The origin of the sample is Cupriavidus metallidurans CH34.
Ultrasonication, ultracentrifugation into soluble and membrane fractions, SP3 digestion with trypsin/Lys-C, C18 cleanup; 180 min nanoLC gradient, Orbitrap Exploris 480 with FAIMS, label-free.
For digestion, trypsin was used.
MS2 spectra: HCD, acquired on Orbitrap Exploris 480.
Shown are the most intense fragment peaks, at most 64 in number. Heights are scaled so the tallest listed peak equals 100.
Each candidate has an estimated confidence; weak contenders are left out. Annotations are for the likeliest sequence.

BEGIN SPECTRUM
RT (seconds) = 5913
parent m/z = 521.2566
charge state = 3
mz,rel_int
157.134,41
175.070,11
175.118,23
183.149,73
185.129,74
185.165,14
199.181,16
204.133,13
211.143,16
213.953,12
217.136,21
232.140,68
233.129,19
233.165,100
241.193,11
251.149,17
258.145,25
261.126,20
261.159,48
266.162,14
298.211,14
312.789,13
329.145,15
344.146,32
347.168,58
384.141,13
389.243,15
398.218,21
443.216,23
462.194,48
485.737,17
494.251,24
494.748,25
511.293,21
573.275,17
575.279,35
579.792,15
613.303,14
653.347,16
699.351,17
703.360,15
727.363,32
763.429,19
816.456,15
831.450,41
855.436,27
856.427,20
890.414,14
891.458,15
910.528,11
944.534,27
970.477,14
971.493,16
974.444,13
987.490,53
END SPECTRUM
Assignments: 175.12: y1 +R; 232.14: y2 +G; 347.17: y3 +N(deam); 462.19: y4 +D; 575.28: y5 +L; 890.41: y8 +DSL; 573.28: b5; 987.49: b9; 971.49: y9-18; 217.14: a2; 329.15: int. QEA; 344.15: int. LDN(deam)
Hits: {"MLQEAVDSLLDN(deam)GR": "very strong"}
PTMs: deamidation on N12; Cleavages seen: 7 of 13; Protein's organism: Cupriavidus metallidurans; Precursor neutral mass: 1560.748 Da